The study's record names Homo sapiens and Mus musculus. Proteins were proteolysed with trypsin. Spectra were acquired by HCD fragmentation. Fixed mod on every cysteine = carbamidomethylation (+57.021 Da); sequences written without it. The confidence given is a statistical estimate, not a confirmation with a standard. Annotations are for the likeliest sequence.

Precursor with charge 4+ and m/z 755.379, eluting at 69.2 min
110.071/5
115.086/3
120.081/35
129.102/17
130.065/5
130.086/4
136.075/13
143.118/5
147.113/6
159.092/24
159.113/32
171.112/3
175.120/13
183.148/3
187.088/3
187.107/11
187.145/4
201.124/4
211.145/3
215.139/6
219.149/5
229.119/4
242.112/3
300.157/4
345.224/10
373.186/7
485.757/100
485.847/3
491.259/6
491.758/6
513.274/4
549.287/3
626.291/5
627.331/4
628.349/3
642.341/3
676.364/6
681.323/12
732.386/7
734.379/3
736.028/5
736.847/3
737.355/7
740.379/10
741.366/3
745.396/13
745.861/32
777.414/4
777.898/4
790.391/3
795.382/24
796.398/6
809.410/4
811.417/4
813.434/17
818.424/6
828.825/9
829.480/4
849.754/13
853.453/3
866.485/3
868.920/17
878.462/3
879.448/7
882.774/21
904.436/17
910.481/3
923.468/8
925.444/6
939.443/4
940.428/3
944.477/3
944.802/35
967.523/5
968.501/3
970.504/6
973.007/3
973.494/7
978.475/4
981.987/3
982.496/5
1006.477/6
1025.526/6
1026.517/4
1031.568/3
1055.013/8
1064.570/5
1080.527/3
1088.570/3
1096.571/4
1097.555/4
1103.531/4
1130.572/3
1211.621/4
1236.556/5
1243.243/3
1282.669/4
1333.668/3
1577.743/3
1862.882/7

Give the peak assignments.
{"y1": 175.120, "y3": 345.224, "y9": 970.504, "y9²⁺": 485.757, "y12²⁺": 681.323, "y13²⁺": 745.861, "y14²⁺": 795.382, "y15²⁺": 868.920, "y16²⁺": 904.436, "y18²⁺": 1006.477, "y19²⁺": 1055.013, "y20²⁺": 1103.531, "y20³⁺": 736.028, "y23³⁺": 849.754, "y24³⁺": 882.774, "y25³⁺": 944.802, "b2": 187.107, "b3": 373.186, "b7": 813.434, "b8": 910.481, "b10": 1064.570, "b11": 1211.621, "b12": 1282.669, "y5-H2O": 513.274, "y13-H2O²⁺": 736.847, "b7-NH3": 796.398, "a2": 159.113, "int(VA-CO)": 143.118, "int(VA)": 171.112, "int(VE-CO)": 201.124, "int(VE)": 229.119, "int(PRDAAD)": 626.291, "immonium F": 120.081, "immonium W": 159.092}

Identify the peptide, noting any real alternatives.
  SVWVARNPPGFAFVEFEDPRDAADAVR: 99%

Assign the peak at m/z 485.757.
m/z 485.757 represents y9²⁺, namely the last 9 residues (PRDAADAVR), charge 2+.

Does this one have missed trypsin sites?
Missed cleavages: 2; C-terminal to R6 and R20.

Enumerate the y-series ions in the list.
y1, y3, y9, y12, y13, y14, y15, y16, y18, y19, y20, y23, y24 and y25.

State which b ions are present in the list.
b2, b3, b7, b8, b10, b11 and b12.